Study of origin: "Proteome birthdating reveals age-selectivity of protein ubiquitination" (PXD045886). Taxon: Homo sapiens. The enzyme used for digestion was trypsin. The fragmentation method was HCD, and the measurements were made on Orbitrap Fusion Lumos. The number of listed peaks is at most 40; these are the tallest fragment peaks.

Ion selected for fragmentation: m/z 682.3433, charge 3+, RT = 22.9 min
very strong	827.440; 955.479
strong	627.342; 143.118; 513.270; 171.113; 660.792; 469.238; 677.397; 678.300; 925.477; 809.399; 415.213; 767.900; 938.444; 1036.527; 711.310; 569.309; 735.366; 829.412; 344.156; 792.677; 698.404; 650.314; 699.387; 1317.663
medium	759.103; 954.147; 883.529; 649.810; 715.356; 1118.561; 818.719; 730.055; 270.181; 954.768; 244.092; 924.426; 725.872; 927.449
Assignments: 143.118 [a2], 171.113 [b2], 270.181 [b3], 344.156 [internal QSQ], 513.270 [b5], 698.404 [y6], 827.440 [y7], 927.449 [b9], 1118.561 [y9], 1317.663 [y11]
Candidate peptides:
1. GIVDQSQQAYQEAFEISK[+4.0251] (confidence 85%)
2. something unlisted (confidence 15%)
Molecular formula: C89H133[2H]4N23O32
Error: +1.4 ppm
Share of listed intensity explained: 29%
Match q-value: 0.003
Protein: 14-3-3 protein zeta/delta (YWHAZ, P63104)
Position in protein: 140-157
Residues the ladder does not order: G1-I2, D4-Q5, S6-Q7, Q8-A9, Y10-Q11, A13-K18